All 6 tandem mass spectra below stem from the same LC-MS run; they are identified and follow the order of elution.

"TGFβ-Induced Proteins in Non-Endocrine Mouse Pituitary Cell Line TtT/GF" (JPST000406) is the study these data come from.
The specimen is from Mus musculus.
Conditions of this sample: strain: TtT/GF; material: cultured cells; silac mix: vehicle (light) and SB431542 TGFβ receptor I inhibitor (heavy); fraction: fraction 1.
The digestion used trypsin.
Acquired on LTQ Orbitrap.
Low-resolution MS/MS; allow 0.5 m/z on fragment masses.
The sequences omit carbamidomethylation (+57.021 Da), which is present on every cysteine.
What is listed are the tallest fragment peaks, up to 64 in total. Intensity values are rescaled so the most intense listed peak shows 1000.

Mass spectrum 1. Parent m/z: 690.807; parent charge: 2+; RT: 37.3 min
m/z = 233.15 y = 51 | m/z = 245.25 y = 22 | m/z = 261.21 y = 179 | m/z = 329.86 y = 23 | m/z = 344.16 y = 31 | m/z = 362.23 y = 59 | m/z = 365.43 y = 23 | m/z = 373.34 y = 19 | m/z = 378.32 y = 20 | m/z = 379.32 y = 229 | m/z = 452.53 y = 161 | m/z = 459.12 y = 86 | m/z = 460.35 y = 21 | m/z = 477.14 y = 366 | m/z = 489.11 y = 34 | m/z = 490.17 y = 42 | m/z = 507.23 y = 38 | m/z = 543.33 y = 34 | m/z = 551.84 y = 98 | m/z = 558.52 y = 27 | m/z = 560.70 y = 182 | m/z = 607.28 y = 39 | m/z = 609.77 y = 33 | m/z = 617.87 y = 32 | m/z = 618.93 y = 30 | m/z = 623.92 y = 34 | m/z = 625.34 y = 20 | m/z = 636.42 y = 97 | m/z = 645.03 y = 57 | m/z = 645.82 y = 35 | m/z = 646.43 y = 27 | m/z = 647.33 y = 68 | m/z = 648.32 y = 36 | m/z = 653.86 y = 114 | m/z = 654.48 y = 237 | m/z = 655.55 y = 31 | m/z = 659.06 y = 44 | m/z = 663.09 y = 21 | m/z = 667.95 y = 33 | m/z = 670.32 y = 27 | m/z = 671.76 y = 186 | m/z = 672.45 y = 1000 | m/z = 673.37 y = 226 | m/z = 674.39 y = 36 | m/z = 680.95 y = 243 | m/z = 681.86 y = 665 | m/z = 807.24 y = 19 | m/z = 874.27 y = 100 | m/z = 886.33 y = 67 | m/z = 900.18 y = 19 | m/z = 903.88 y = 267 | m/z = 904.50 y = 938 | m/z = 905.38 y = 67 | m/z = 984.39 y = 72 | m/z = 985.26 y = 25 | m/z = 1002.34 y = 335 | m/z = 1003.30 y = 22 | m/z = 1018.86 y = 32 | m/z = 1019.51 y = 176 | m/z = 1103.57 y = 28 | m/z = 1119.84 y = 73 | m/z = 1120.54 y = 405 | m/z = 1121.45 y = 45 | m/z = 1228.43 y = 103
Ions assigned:
a2	233.15
b2	261.21
b3-H2O	344.16
y3	379.32
b4-H2O	459.12
b4	477.14
y4	507.23
y10-H2O(2+)	551.84
y10(2+)	560.70
parent-H2O(2+)	681.86
b8	874.27
y8-H2O	886.33
y8	904.50
y8 iso1	905.38
b9-H2O	984.39
b9	1002.34
b9 iso1	1003.30
y9	1019.51
y10-NH3	1103.57
y10	1120.54
y10 iso1	1121.45
b11	1228.43
Peptide call: METDPDGQQPEK[Label:13C(6)]
Confidence: firm
Other contenders: nothing close
Chemical formula: C49[13C]6H87N15O24S | Calculated monoisotopic mass: 1379.5970 Da | Taxon: Mus musculus

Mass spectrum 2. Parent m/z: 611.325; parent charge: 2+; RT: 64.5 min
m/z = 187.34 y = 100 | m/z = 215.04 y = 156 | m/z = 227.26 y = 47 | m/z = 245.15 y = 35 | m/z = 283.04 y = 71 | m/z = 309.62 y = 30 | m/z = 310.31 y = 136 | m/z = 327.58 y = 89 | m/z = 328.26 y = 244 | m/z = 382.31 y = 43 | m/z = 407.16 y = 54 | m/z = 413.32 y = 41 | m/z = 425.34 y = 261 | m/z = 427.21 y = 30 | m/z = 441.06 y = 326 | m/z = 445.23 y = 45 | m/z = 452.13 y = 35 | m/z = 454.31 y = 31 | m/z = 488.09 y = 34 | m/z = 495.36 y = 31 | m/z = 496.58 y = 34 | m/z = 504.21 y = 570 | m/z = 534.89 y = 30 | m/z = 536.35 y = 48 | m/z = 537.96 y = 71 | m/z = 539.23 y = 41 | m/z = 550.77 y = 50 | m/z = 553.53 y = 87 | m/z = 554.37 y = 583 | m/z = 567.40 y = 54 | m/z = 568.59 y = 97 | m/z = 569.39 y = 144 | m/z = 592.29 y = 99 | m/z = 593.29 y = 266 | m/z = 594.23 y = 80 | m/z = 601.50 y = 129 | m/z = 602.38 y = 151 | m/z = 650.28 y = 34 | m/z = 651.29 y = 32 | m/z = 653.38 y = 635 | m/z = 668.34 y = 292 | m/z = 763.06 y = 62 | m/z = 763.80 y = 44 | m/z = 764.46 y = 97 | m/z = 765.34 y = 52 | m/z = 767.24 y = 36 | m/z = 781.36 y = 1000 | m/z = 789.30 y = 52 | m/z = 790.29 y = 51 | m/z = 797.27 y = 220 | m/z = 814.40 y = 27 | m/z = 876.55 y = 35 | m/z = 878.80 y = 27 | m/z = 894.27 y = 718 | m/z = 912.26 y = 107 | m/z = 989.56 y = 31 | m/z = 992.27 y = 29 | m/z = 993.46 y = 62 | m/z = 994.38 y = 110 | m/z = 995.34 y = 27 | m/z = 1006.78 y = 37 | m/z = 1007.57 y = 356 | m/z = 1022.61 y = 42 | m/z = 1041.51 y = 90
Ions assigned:
a2	187.34
b2	215.04
y2 or b3-H2O	310.31
y5(2+)	327.58
b3	328.26
y3-H2O	407.16
a4	413.32
y3	425.34
b4	441.06
y8(2+)	504.21
y4-H2O	536.35
y4	554.37
b5	569.39
parent-H2O(2+)	602.38
b6-H2O	650.28
y5	653.38
b6	668.34
y6-NH3	764.46
y6-NH3 iso1	765.34
y6	781.36
b7	797.27
y7-H2O	876.55
y7	894.27
b8	912.26
y8-H2O	989.56
y8	1007.57
b9	1041.51
Peptide call: DVLLQVEDER[Label:13C(6)]
Confidence: firm
Other contenders: nothing close
Chemical formula: C45[13C]6H86N14O20 | Calculated monoisotopic mass: 1220.6344 Da | Taxon: Mus musculus

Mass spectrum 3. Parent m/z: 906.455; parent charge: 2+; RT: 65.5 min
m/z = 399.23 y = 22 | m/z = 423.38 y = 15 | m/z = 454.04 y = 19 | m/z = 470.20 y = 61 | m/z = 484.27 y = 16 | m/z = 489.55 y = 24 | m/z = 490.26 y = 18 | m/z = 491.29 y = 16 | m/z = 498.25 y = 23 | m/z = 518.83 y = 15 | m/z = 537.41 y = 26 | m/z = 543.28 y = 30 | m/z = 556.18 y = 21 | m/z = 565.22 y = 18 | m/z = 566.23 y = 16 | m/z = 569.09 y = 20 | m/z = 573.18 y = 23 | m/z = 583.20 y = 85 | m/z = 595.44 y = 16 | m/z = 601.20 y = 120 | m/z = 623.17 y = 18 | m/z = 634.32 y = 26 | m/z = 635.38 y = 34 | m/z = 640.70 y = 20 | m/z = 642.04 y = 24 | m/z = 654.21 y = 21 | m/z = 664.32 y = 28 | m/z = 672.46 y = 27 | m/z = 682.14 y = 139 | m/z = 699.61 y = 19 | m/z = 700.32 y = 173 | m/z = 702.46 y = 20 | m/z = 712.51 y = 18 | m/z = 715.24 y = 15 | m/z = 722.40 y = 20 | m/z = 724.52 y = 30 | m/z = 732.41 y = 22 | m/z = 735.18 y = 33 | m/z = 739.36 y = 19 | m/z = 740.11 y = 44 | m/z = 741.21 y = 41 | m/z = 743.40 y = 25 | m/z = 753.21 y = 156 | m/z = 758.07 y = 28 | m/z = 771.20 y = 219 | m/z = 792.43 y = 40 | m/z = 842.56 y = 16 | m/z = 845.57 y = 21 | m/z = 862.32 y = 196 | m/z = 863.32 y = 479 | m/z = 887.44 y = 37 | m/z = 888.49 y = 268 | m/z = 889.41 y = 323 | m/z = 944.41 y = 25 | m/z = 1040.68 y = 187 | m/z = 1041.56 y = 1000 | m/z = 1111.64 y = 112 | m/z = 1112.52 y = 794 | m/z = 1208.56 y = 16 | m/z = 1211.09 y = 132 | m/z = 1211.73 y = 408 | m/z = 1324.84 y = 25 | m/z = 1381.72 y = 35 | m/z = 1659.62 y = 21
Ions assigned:
b5-H2O	470.20
a6	573.18
b6-H2O	583.20
b6	601.20
a7	672.46
b7	700.32
y6	724.52
a8	743.40
b8-H2O	753.21
b8	771.20
y15(2+)	792.43
y7	887.44
y8	944.41
y9	1041.56
y10	1112.52
y11	1211.73
y13	1381.72
b16	1659.62
Peptide call: EVSDGIVAPGYEEEALK[Label:13C(6)]
Confidence: firm
Other contenders: nothing close
Chemical formula: C73[13C]6H124N18O30 | Calculated monoisotopic mass: 1810.8932 Da | Taxon: Mus musculus

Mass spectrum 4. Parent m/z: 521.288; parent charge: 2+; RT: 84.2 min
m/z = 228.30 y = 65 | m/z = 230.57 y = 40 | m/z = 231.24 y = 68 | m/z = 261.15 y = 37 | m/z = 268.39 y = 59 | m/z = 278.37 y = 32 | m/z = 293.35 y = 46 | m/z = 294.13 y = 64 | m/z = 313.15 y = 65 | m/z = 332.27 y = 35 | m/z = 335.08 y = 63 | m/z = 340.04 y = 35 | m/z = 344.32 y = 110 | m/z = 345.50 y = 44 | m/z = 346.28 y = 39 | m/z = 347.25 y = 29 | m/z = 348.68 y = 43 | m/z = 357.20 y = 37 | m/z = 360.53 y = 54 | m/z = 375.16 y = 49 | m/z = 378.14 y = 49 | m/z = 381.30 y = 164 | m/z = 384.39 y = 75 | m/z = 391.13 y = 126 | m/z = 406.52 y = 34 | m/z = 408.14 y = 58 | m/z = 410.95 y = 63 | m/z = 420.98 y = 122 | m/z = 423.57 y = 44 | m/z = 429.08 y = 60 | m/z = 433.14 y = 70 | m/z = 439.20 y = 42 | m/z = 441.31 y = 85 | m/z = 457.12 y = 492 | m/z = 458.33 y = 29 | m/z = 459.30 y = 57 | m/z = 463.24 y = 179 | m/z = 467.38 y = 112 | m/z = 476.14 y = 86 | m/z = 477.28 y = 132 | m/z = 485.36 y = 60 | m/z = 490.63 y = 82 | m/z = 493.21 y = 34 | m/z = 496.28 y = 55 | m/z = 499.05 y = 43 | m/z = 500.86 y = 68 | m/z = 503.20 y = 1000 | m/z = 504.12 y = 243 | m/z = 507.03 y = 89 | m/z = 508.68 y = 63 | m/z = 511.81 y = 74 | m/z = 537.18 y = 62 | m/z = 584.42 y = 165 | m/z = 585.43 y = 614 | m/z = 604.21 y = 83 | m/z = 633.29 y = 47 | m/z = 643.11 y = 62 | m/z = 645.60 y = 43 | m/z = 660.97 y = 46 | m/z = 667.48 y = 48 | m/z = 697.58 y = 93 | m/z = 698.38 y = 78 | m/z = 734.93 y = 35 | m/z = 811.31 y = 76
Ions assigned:
b2	231.24
y2	294.13
b3	344.32
y3	381.30
b4-H2O	439.20
b4	457.12
b5-H2O	496.28
y5	585.43
Peptide call: DDLLGFSLR[Label:13C(6)]
Confidence: good
Other contenders: nothing close
Chemical formula: C40[13C]6H74N12O15 | Calculated monoisotopic mass: 1040.5598 Da | Taxon: Mus musculus

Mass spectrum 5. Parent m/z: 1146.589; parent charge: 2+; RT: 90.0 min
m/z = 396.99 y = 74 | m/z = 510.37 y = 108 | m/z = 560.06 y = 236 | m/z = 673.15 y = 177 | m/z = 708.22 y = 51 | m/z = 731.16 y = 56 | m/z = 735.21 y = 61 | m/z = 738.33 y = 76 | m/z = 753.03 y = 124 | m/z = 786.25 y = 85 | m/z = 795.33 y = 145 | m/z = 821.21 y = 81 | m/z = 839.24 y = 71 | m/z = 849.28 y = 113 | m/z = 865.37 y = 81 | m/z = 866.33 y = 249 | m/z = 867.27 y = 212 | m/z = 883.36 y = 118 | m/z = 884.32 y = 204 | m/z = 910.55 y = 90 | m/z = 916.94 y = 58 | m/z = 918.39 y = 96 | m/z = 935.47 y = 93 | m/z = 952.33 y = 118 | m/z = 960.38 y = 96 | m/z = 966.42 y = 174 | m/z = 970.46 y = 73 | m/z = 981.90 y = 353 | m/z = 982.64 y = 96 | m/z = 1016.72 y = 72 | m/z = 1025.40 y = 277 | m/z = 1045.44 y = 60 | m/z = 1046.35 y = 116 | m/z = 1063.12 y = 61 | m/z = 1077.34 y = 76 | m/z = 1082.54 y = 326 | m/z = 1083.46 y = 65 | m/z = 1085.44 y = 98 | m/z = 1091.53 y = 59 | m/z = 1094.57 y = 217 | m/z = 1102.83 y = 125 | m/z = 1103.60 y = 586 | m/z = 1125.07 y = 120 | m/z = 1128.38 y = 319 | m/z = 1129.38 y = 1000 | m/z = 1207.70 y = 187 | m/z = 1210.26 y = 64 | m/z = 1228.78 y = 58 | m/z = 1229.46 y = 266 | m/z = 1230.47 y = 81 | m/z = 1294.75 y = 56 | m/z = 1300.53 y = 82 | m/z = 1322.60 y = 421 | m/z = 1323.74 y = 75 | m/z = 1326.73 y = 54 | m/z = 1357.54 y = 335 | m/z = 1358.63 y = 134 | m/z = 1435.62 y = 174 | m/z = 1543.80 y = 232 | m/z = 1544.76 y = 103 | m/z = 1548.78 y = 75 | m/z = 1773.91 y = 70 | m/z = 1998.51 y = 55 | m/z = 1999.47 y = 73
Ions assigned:
y4	510.37
y6	738.33
b8-H2O	839.24
b9-H2O	952.33
y8	966.42
b9	970.46
y17(2+)	981.90
y18(2+)	1025.40
y9-NH3	1077.34
y19(2+)	1082.54
b10	1085.44
y9	1094.57
y10	1207.70
y11	1322.60
y11 iso1	1323.74
b12	1326.73
y12	1435.62
y13	1548.78
Peptide call: EISPDTTLLDLQNNDISELR[Label:13C(6)]
Confidence: firm
Other contenders: nothing close
Chemical formula: C90[13C]6H160N26O38 | Calculated monoisotopic mass: 2291.1588 Da | Taxon: Mus musculus

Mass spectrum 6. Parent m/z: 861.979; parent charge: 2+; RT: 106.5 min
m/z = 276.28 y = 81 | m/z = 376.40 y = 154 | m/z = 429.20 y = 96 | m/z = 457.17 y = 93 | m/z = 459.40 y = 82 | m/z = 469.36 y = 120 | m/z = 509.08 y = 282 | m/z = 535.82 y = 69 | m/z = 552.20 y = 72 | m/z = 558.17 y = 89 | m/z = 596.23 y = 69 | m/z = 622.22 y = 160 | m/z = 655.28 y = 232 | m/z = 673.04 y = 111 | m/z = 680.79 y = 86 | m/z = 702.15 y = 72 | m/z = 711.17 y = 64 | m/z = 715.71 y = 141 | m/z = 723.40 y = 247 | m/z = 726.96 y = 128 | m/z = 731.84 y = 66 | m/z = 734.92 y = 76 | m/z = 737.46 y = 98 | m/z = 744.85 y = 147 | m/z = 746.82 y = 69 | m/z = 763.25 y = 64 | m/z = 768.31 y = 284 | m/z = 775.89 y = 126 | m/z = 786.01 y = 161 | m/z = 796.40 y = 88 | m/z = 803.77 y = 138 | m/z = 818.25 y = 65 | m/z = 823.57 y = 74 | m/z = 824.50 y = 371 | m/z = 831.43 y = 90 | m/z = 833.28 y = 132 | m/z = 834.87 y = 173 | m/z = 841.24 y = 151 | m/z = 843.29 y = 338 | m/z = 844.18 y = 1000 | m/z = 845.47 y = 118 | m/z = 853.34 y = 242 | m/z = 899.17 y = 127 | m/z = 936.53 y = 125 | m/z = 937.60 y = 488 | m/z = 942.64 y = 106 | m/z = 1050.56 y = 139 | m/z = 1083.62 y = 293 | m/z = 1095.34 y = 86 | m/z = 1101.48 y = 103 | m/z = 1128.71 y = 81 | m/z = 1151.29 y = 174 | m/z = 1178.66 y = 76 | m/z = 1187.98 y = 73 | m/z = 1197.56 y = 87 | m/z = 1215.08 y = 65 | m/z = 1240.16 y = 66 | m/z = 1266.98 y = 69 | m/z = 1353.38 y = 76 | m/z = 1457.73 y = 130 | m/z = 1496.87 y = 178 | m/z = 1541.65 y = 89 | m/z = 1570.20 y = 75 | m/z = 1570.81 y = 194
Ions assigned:
a4	429.20
b4	457.17
y8(2+)	469.36
y4	509.08
y5	622.22
b6-H2O	655.28
b6	673.04
y6	723.40
b7-H2O	768.31
y7	824.50
y8	937.60
y9	1050.56
b10-H2O	1083.62
b10	1101.48
b13	1457.73
y13	1496.87
b14	1570.81
Peptide call: ILDDDTIITTLENLK[Label:13C(6)]
Confidence: firm
Other contenders: nothing close
Chemical formula: C69[13C]6H129N17O28 | Calculated monoisotopic mass: 1721.9394 Da | Taxon: Mus musculus